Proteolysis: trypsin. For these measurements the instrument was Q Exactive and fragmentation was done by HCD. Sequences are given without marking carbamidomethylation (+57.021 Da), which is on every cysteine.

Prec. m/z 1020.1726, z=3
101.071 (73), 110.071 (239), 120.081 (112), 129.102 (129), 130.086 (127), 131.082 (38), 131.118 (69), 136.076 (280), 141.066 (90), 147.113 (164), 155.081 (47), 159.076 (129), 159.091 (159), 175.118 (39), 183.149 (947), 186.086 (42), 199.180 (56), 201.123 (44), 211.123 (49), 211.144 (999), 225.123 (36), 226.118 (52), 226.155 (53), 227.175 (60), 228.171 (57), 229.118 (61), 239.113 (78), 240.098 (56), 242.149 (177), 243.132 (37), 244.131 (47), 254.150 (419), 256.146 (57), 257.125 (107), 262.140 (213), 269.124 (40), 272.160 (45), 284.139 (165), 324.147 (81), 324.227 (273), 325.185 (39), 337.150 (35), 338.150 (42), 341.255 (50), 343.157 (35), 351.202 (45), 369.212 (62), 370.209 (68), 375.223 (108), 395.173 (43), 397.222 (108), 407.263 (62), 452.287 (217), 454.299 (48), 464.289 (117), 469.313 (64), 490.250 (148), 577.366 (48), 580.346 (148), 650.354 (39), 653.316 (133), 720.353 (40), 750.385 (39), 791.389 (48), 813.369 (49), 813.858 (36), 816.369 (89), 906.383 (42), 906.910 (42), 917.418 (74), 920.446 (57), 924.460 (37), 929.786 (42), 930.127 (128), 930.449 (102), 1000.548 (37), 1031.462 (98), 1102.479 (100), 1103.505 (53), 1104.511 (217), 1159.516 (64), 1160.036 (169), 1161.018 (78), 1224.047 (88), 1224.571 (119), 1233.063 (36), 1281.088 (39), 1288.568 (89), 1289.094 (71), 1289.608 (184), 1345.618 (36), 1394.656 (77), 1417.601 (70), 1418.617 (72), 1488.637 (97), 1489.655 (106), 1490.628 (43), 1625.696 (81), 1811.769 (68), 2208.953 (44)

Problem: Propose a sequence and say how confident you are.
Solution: GTIPLLQQPWLWHAEWANTYYDLDK (confidence 0.99)

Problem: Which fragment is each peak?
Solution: 147.113 (y1) | 262.140 (y2) | 375.223 (y3) | 490.250 (y4) | 653.316 (y5) | 816.369 (y6) | 917.418 (y7) | 1031.462 (y8) | 1288.568 (y10) | 1417.601 (y11) | 1488.637 (y12) | 1625.696 (y13) | 813.369 (y13++) | 1811.769 (y14) | 1104.511 (y17++) | 1289.094 (y20++) | 929.786 (y22+++) | 159.076 (b2) | 272.160 (b3) | 369.212 (b4) | 129.102 (y1-H2O) | 130.086 (y1-NH3) | 244.131 (y2-H2O) | 1159.516 (y18-H2O++) | 1160.036 (y18-NH3++) | 1224.047 (y19-NH3++) | 141.066 (b2-H2O) | 254.150 (b3-H2O) | 351.202 (b4-H2O) | 464.289 (b5-H2O) | 577.366 (b6-H2O) | 131.082 (a2) | 324.227 (int(IPL)) | 370.209 (int(LQQ)) | 397.222 (int(PWL)) | 452.287 (int(PLLQ)) | 580.346 (int(PLLQQ)) | 101.071 (imm(Q)) | 110.071 (imm(H)) | 136.076 (imm(Y)) | 159.091 (imm(W)) | 930.127 (y22+++ iso1)